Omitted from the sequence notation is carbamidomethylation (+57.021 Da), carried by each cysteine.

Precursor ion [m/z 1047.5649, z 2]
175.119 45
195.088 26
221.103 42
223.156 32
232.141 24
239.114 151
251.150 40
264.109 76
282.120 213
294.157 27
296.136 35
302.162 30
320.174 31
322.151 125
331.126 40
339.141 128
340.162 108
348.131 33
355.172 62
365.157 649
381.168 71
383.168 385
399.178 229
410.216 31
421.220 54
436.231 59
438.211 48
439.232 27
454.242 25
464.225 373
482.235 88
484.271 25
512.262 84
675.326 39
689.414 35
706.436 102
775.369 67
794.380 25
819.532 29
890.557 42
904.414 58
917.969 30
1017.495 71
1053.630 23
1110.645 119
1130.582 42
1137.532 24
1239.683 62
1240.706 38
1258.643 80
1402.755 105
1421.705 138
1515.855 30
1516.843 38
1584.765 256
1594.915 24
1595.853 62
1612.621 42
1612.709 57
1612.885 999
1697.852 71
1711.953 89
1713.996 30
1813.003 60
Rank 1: (carb)-THTVPIYEGYALPHAILR [99%]
Chemical formula: C97H148N26O26; Precursor error: +4.5 ppm; Order not shown by the fragments: T1-H2, P5-I6, A11-L12, P13-L17
Fragment annotation: 175.119 is y1+, 221.103 is int. HT-H2O, 239.114 is int. HT, 264.109 is b2-H2O+, 282.120 is b2+, 355.172 is a3+, 365.157 is b3-H2O+, 383.168 is b3+, 454.242 is a4+, 464.225 is b4-H2O+, 482.235 is b4+, 689.414 is y6-NH3+, 706.436 is y6+, 890.557 is y8+, 1053.630 is y9+, 1110.645 is y10+, 1239.683 is y11+, 1402.755 is y12+, 1595.853 is y14-NH3+, 1612.885 is y14+, 1711.953 is y15+, 1813.003 is y16+
Apparently also in the isolation window: NFHIYYQLLEGASQEQR/2 at m/z 1048.51, with 399.178 is b3+, 512.262 is b4+, 675.326 is b5+, 775.369 is y7+, 904.414 is y8+, 1017.495 is y9+, 1130.582 is y10+, 1258.643 is y11+, 1421.705 is y12+, 1584.765 is y13+, 1697.852 is y14+

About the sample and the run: The sample material stems from Homo sapiens. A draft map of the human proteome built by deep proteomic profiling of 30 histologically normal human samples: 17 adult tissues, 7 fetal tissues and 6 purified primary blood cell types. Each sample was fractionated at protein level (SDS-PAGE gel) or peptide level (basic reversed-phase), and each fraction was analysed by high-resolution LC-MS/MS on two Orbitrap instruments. Frag. method: HCD.